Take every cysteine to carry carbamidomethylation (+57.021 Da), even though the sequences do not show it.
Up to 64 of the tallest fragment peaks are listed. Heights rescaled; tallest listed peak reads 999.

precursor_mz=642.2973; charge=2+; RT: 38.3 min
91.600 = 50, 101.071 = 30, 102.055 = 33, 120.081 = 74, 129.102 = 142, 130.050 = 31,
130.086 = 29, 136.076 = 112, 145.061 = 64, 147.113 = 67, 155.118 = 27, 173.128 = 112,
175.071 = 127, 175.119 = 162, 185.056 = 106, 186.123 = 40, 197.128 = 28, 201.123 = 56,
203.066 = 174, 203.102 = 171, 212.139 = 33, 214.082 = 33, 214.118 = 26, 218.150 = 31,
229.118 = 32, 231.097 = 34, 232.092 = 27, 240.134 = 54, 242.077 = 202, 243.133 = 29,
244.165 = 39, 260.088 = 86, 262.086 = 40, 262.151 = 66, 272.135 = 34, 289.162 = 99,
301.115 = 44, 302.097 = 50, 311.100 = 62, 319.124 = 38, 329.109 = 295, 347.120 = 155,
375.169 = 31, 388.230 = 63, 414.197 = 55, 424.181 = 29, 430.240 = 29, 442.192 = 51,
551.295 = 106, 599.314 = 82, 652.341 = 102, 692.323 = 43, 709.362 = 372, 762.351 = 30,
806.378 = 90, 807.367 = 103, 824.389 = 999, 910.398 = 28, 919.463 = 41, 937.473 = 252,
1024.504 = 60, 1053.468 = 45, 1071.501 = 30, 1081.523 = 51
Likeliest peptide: DSGSLN[+0.9840]GTYVNR (near certain)
Modifications: deamidation on N6
Chemical formula: C52H82N16O22
Theoretical neutral mass: 1282.5790 Da
Matched intensity: 73%
Backbone bonds with an ion: 10 of 11
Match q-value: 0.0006
Observed mass: 1282.580 Da
Peak assignments: imm Y = 136.076 | int SG = 145.061 | int SL-CO = 173.128 | a2 = 175.071 | y1 = 175.119 | b2-H2O = 185.056 | int VN-CO = 186.123 | int SL = 201.123 | b2 = 203.066 | int VN = 214.118 | int LN[+0.9840] = 229.118 | a3 = 232.092 | b3-H2O = 242.077 | b3 = 260.088 | y2-NH3 = 272.135 | y2 = 289.162 | a4 = 319.124 | b4-H2O = 329.109 | b4 = 347.120 | y3 = 388.230 | b5-H2O = 442.192 | y4 = 551.295 | y5 = 652.341 | y6 = 709.362 | y7-H2O = 806.378 | y7-NH3 = 807.367 | y7 = 824.389 | y8-H2O = 919.463 | y8 = 937.473 | y9 = 1024.504 | y10 = 1081.523

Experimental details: The peptides result from digestion with trypsin. Fragmentation by HCD; spectra measured on Q Exactive Plus.